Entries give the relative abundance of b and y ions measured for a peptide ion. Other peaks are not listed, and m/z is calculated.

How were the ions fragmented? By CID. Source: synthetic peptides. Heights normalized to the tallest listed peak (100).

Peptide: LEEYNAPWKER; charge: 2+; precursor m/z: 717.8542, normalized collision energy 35
1321.617[1] y10, 1260.589[9] b10, 1192.575[17] y9, 1131.547[1] b9
1063.532[26] y8, 1003.452[2] b8, 900.469[50] y7, 817.373[1] b7
786.426[50] y6, 720.320[1] b6, 715.389[1] y5, 661.312[24] y10++
649.283[6] b5, 630.798[1] b10++, 618.336[8] y4, 596.791[100] y9++
566.277[1] b9++, 535.240[4] b4, 532.270[35] y8++, 450.738[5] y7++
432.257[12] y3, 393.716[1] y6++, 372.177[16] b3, 358.198[2] y5++
304.162[9] y2, 243.134[13] b2

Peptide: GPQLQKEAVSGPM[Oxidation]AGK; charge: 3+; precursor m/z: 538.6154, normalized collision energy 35
1218.615[1] y12, 1095.579[1] b11, 1038.558[1] b10, 962.461[1] y10
951.526[5] b9, 852.457[8] b8, 833.419[38] y9, 781.420[3] b7
762.381[19] y8, 734.367[5] b15++, 730.382[3] y14++, 705.856[4] b14++
670.337[4] b13++, 666.353[8] y13++, 663.313[100] y7, 652.378[5] b6
609.811[3] y12++, 596.820[2] b12++, 576.281[49] y6, 548.293[5] b11++
524.283[22] b5, 519.783[65] b10++, 519.260[65] y5, 476.267[36] b9++
426.732[15] b8++, 422.207[2] y4, 417.213[3] y9++, 396.224[5] b4
391.214[2] b7++, 381.694[8] y8++, 332.160[14] y7++, 288.644[3] y6++
283.140[2] b3, 275.171[5] y3, 260.133[6] y5++, 204.134[2] y2
155.081[1] b2

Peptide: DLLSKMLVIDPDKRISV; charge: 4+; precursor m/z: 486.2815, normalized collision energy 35
1128.633[1] b10, 1013.606[1] b9, 929.505[1] y8, 900.522[1] b8
869.500[1] b15++, 857.500[1] y15++, 814.478[1] y7, 801.454[1] b7
757.442[1] y13++, 717.425[1] y6, 693.395[1] y12++, 688.370[1] b6
627.874[3] y11++, 613.347[1] b11++, 609.697[1] y16+++, 602.398[1] y5
580.003[1] b15+++, 572.003[100] y15+++, 571.332[5] y10++, 564.820[1] b10++
557.329[1] b5, 542.308[1] b14+++, 521.798[5] y9++, 507.307[1] b9++
505.297[1] y13+++, 490.274[1] b13+++, 474.303[1] y4, 465.256[1] y8++
462.599[2] y12+++, 450.765[1] b8++, 429.234[1] b4, 418.919[2] y11+++
407.743[5] y7++, 401.231[2] b7++, 381.224[1] y10+++, 359.216[1] y6++
348.201[1] y9+++, 344.689[1] b6++, 342.202[1] b3, 318.202[1] y3
310.507[1] y8+++, 301.703[1] y5++, 279.168[1] b5++, 272.164[1] y7+++
229.118[6] b2, 205.118[1] y2, 201.471[8] y5+++

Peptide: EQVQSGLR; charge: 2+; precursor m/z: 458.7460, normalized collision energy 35
787.442[1] y7, 742.373[1] b7, 659.383[25] y6, 629.289[3] b6
572.267[1] b5, 560.315[50] y5, 485.235[1] b4, 432.257[100] y4
394.225[1] y7++, 357.177[4] b3, 345.224[35] y3, 330.195[17] y6++
288.203[7] y2, 280.661[1] y5++, 258.108[5] b2, 175.119[8] y1

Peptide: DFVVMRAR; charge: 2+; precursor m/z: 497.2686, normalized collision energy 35
878.503[1] y7, 819.418[3] b7, 748.381[2] b6, 731.435[1] y6
632.366[4] y5, 592.280[1] b5, 533.298[3] y4, 461.239[1] b4
439.755[100] y7++, 410.213[1] b7++, 402.257[1] y3, 374.694[1] b6++
366.221[4] y6++, 362.171[4] b3, 316.687[3] y5++, 267.152[1] y4++
263.103[8] b2, 246.156[2] y2, 175.119[3] y1

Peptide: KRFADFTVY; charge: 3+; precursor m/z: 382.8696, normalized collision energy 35
866.452[1] b7, 765.404[1] b6, 618.336[1] b5, 529.266[1] y4
503.309[1] b4, 483.264[100] b8++, 433.730[1] b7++, 432.272[1] b3
383.206[1] b6++, 309.672[1] b5++, 285.203[1] b2, 281.150[1] y2
252.158[1] b4++, 182.081[19] y1, 143.105[1] b2++

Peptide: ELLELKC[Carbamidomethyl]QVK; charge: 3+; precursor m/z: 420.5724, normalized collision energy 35
886.470[1] b7, 775.449[1] y6, 598.345[1] b5, 565.834[1] y9++
557.302[1] b9++, 534.270[3] y4, 509.292[24] y8++, 507.768[1] b8++
485.261[1] b4, 452.750[67] y7++, 443.739[9] b7++, 388.228[100] y6++
374.240[1] y3, 363.723[1] b6++, 356.218[1] b3, 331.686[14] y5++
267.639[1] y4++, 246.181[1] y2, 243.134[8] b2, 187.624[1] y3++
147.113[1] y1

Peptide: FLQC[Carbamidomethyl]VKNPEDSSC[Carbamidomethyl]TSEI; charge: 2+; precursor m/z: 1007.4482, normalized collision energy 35
1753.752[5] b15, 1753.737[5] y15, 1666.720[7] b14, 1625.678[13] y14
1565.672[19] b13, 1465.647[12] y13, 1405.642[20] b12, 1366.579[49] y12
1318.610[32] b11, 1238.484[53] y11, 1231.578[51] b10, 1124.441[100] y10
1116.551[33] b9, 1027.388[2] y9, 987.508[4] b8, 941.901[83] b16++
933.914[40] y16++, 898.346[24] y8, 890.455[92] b7, 877.380[44] b15++
877.372[44] y15++, 833.864[17] b14++, 783.340[25] b13++, 783.319[25] y7
776.412[23] b6, 733.327[2] y13++, 703.324[5] b12++, 696.287[15] y6
683.793[1] y12++, 648.317[33] b5, 616.292[8] b10++, 609.255[8] y5
549.249[7] b4, 449.224[6] y4, 389.218[6] b3, 348.177[2] y3